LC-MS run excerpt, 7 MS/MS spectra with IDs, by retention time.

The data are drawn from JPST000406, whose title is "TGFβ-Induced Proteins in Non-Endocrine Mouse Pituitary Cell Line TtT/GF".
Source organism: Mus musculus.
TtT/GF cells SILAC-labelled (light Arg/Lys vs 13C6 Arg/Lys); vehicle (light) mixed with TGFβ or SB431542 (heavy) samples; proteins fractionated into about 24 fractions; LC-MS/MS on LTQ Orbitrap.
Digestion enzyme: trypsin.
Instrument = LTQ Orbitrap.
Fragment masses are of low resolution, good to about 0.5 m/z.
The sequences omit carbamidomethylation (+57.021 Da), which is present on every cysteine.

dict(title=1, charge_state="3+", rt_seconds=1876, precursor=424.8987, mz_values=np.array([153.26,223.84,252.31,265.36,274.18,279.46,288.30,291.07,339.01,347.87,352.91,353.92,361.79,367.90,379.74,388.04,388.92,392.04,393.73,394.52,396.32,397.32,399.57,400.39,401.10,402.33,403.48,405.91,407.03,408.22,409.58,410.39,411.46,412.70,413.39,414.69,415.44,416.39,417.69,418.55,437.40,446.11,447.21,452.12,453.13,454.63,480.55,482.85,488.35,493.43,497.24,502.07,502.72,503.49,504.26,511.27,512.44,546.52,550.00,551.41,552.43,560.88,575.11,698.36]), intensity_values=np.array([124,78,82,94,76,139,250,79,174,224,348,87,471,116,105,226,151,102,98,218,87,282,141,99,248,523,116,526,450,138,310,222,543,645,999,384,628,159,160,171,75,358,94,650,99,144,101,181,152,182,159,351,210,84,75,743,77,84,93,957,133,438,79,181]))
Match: GNHHEFVSLVK[+6.0201]
Posterior probability: 99%
Could also be: none found
Formula: C51[13C]6H87N17O16
Interpreted peaks: 153.26 (y1), 223.84 (b4^2), 252.31 (y2), 288.30 (b5^2), 291.07 (b3-H2O), 361.79 (b6^2), 411.46 (b7^2), 414.69 (y7^2), 446.11 (b4), 447.21 (b4 13C), 452.12 (y4), 453.13 (y4 13C), 454.63 (b8^2), 482.85 (y8^2), 511.27 (b9^2), 551.41 (y5 or y9^2), 560.88 (b10^2), 575.11 (b5), 698.36 (y6)

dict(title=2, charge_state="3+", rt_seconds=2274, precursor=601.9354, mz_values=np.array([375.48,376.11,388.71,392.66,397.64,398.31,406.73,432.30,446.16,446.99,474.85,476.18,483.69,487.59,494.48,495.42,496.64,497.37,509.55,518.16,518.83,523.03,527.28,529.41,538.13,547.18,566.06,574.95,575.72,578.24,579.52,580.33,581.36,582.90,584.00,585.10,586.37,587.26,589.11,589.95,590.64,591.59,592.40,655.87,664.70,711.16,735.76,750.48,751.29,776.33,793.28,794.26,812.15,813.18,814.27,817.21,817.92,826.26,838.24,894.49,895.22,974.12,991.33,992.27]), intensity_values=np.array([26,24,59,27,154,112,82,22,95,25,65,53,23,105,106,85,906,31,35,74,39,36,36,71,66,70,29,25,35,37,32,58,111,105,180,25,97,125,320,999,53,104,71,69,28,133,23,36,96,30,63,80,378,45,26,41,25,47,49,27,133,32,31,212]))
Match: AEHCVNTPGSFQCYK[+6.0201]
Posterior probability: 99%
Could also be: none found
Formula: C70[13C]6H112N22O25S2
Interpreted peaks: 397.64 (b7-H2O^2), 406.73 (b7^2), 446.16 (b8-H2O^2), 483.69 (b9^2), 487.59 (y8-H2O^2), 496.64 (y8^2), 547.18 (y9^2), 591.59 (b11-H2O^2), 664.70 (b12^2), 711.16 (b6), 751.29 (y5), 812.15 (b7), 813.18 (b7 13C), 826.26 (b14^2), 838.24 (y6), 895.22 (y7), 992.27 (y8)

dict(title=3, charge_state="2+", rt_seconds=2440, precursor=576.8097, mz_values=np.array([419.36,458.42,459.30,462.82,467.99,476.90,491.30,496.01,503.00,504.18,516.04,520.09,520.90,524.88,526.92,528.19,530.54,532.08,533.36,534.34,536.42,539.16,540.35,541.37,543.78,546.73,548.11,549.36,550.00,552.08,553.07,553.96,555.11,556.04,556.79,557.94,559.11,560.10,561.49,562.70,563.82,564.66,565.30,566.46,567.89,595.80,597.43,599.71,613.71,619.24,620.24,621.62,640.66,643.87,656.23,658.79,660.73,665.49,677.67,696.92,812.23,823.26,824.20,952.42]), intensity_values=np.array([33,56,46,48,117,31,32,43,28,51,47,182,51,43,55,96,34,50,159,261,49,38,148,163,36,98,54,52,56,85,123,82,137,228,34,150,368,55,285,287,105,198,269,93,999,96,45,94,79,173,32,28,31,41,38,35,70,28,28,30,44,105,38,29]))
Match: LSEGFSIHTR[+6.0201]
Posterior probability: 95%
Could also be: none found
Formula: C44[13C]6H79N15O16
Interpreted peaks: 520.09 (y9^2), 534.34 (b5), 567.89 (p-H2O^2), 619.24 (y5), 620.24 (y5 13C), 823.26 (y7), 824.20 (y7 13C), 952.42 (y8)

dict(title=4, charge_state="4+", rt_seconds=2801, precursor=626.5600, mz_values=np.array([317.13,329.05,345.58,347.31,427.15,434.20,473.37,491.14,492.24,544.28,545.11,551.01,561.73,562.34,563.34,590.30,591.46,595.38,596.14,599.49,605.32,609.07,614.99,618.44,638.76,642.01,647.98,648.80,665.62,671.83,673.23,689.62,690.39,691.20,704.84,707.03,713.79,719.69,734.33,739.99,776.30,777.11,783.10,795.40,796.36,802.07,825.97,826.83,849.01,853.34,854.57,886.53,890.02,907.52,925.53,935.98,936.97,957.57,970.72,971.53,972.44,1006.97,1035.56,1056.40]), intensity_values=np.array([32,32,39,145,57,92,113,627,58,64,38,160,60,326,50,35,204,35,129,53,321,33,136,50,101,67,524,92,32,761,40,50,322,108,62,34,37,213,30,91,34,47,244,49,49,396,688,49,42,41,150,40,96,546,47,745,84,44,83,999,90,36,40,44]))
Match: VGEVCHITCK[+6.0201]PEYAYGAAGSPPK[+6.0201]
Posterior probability: 99%
Could also be: none found
Formula: C97[13C]12H167N29O34S2
Interpreted peaks: 347.31 (y3), 434.20 (y4), 473.37 (y5-H2O or b12^3), 491.14 (y5), 492.24 (y5 13C), 551.01 (b14^3), 562.34 (y6), 563.34 (y6 13C), 596.14 (b10^2), 605.32 (b15^3), 609.07 (y12^2), 647.98 (b17^3 or y18-H2O^3), 671.83 (b18^3), 690.39 (y8), 691.20 (y8 13C), 719.69 (b20^3), 783.10 (y21^3), 795.40 (b7), 802.07 (y22^3), 825.97 (b14^2), 853.34 (y9), 907.52 (b15^2), 935.98 (b16^2), 971.53 (b17^2), 1006.97 (b18^2), 1035.56 (b19^2), 1056.40 (b9)

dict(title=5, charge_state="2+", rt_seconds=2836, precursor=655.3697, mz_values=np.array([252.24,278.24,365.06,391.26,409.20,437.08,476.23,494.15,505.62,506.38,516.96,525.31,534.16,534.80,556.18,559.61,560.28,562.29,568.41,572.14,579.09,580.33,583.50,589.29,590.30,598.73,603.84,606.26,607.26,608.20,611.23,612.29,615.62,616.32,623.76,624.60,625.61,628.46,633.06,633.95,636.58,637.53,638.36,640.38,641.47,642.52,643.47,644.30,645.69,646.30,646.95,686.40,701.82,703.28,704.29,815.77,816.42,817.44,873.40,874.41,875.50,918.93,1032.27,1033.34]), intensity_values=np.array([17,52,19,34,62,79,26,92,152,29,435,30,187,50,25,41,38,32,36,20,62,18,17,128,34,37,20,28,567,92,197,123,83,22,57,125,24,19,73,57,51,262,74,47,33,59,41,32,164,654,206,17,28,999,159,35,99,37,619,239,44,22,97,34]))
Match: LEGHGLPTNLPR[+6.0201]
Posterior probability: 99%
Could also be: none found
Formula: C51[13C]6H94N18O17
Interpreted peaks: 278.24 (y2), 391.26 (y3), 437.08 (b4), 476.23 (b5-H2O), 494.15 (b5), 505.62 (y9^2), 516.96 (b10^2), 534.16 (y10^2), 589.29 (y5-NH3 or b6-H2O), 598.73 (y11^2), 606.26 (y5), 607.26 (b6), 608.20 (b6 13C), 646.30 (p-H2O^2), 703.28 (y6), 816.42 (y7), 817.44 (y7 13C), 873.40 (y8), 874.41 (y8 13C)

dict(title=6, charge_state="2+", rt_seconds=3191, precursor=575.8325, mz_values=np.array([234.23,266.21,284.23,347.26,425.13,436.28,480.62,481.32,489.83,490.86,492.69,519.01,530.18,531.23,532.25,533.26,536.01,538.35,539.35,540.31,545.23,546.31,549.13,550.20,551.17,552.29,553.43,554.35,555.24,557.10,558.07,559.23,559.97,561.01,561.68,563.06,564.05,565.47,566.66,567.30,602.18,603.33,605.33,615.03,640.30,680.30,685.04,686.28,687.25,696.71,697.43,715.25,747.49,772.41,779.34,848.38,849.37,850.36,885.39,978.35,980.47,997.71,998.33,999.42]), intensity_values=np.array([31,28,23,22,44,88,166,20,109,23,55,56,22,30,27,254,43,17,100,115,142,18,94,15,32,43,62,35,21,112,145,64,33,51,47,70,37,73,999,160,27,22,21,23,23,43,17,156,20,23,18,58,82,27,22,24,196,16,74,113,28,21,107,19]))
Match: ATEYHLGLLK[+6.0201]
Posterior probability: 99%
Could also be: none found
Formula: C47[13C]6H85N13O15
Interpreted peaks: 266.21 (y2), 436.28 (y4), 480.62 (y8-H2O^2), 489.83 (y8^2), 540.31 (y9^2), 549.13 (y5), 550.20 (y5 13C), 566.66 (p-H2O^2), 602.18 (b5), 686.28 (y6), 715.25 (b6), 849.37 (y7), 850.36 (y7 13C), 885.39 (b8), 978.35 (y8), 980.47 (b9-H2O), 998.33 (b9), 999.42 (b9 13C)

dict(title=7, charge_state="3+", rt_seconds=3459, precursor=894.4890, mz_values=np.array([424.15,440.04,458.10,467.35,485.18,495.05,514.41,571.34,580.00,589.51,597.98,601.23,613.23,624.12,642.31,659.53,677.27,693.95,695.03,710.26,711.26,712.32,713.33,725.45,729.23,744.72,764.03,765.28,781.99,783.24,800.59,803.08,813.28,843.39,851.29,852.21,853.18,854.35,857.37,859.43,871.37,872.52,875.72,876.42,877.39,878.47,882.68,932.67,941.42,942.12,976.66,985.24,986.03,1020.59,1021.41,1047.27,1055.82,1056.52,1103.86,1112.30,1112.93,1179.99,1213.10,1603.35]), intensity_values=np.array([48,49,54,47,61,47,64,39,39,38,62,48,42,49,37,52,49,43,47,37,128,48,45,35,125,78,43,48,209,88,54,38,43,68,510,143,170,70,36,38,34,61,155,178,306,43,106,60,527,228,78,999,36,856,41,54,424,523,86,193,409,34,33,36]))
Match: GAESILAASAPPQHQER[+6.0201]PGAVAIGSVR[+6.0201]
Posterior probability: 90%
Could also be: none found
Formula: C102[13C]12H189N37O37
Interpreted peaks: 424.15 (y4), 458.10 (b5), 571.34 (b6), 642.31 (b7), 871.37 (b10), 875.72 (b17^2 or y26^3), 941.42 (y18^2), 985.24 (y19^2), 1020.59 (y20^2), 1056.52 (y21^2), 1103.86 (y22-H2O^2), 1112.93 (y22^2)